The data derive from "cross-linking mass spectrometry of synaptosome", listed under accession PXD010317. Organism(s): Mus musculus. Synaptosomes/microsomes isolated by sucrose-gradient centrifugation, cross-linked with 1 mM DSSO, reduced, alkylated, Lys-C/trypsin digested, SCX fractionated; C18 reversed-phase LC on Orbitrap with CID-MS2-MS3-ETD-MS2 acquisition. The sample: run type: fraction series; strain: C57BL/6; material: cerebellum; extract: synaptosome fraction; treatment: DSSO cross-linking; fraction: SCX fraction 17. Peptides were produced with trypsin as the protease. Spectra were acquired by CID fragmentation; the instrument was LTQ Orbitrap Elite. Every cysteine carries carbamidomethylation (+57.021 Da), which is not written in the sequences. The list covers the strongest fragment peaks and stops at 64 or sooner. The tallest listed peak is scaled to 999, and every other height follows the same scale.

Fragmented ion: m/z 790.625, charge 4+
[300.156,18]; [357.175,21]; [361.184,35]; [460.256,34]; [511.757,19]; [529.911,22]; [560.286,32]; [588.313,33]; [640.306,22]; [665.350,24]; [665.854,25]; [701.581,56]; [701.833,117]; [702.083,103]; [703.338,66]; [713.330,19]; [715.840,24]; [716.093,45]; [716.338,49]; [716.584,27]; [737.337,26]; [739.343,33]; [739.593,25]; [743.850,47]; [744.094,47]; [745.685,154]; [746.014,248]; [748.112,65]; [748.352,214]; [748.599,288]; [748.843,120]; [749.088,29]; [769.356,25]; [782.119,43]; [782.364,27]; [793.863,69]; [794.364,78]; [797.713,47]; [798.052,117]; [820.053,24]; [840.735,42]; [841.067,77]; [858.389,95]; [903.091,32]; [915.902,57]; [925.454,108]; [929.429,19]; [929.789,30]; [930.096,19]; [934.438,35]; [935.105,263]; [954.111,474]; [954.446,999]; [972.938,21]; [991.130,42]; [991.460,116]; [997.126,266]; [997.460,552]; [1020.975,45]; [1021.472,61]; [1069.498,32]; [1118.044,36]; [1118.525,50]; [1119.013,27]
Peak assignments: 361.184 y3, 460.256 y4, 588.313 y5, 703.338 y6, 793.863 y14 2+, 858.389 y15 2+, 915.902 y16 2+, 1020.975 y18 2+, 1069.498 y19 2+, 713.330 y19 3+, 745.685 y20 3+, 797.713 y21 3+, 840.735 y22 3+, 935.105 y24 3+, 954.111 y25 3+, 715.840 y25 4+, 997.126 y26 3+, 300.156 b3, 357.175 b4, 640.306 b6, 769.356 b7, 925.454 b8, 511.757 b9 2+, 560.286 b10 2+, 665.350 b12 2+, 665.854 b12 2+ isotope, 716.093 y25 4+ isotope, 716.338 y25 4+ 2nd isotope, 716.584 y25 4+ 3rd isotope, 746.014 y20 3+ isotope, 794.364 y14 2+ isotope, 798.052 y21 3+ isotope, 841.067 y22 3+ isotope, 954.446 y25 3+ isotope, 997.460 y26 3+ isotope, 1021.472 y18 2+ isotope
Candidates, best first: {"GLEGPWERPPPLDEPQRDGNSEDQVEGR": "very strong"}
Mods: none
Calculated monoisotopic mass: 3158.4653 Da
Bonds covered: 15 of 27
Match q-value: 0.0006
Observed mass: 3158.471 Da
Residues whose order the peaks leave open: G1-L2, P5-W6, P11-L12, P15-E22, E26-R28